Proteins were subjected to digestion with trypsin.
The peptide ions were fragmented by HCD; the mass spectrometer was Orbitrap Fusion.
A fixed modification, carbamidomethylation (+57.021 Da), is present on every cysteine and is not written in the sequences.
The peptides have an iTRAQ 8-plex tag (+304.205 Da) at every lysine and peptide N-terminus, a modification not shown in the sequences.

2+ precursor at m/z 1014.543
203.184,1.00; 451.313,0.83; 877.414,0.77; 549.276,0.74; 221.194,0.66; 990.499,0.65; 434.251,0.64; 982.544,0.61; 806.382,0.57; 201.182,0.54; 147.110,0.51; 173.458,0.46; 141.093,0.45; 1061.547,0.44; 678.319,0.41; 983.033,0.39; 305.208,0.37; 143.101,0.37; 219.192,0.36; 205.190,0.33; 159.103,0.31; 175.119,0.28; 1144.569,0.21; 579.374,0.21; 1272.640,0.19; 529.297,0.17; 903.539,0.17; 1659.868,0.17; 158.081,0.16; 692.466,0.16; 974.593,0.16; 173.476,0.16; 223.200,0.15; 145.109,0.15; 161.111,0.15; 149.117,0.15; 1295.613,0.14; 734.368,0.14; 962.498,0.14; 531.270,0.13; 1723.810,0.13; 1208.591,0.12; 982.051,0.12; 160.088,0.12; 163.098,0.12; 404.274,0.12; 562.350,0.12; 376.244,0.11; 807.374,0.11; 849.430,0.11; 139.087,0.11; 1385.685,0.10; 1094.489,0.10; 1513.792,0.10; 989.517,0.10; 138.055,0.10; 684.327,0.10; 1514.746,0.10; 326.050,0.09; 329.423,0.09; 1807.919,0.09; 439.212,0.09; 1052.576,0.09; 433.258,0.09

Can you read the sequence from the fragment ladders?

The 2+ precursor ion, m/z 1014.543, has neutral mass 2027.071 Da.

y series, C-terminal end first, starting from the mass of water plus a proton (19.018):
y1 451.313: +432.295 = K(+304.21)
y2 579.374: +128.061 = Q
y3 692.466: +113.092 = L/I
Final y -> MH+: 1335.61 = a gap (residues unknown)

b fragments, read from the N-terminus, starting with one proton (1.007):
b1 434.251: +433.244 = E with the terminal +304.21
b2 549.276: +115.025 = D
b3 678.319: +129.043 = E
b4 806.382: +128.063 = Q
b5 877.414: +71.032 = A
b6 990.499: +113.085 = L/I
b7 1061.547: +71.048 = A
b8 1208.591: +147.044 = M(+15.99)

Between the cleavages of b 1208.591 and y 692.466, by the precursor mass: 128.03 = Q

EDEQALAM(+15.99)QLQK is the matched peptide, and its calculated mass is 2027.082 Da. The ladders do not distinguish L from I.

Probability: 99%
Matched peaks: b1+ (434.251), y1+ (451.313), b2-H2O+ (531.270), b2+ (549.276), y2-NH3+ (562.350), y2+ (579.374), b3+ (678.319), y3+ (692.466), b4+ (806.382), b5+ (877.414), y6-CH4SO+ (974.593), parent-CH4SO++ (982.544), b6+ (990.499), b7+ (1061.547), b8-CH4SO+ (1144.569), b8+ (1208.591)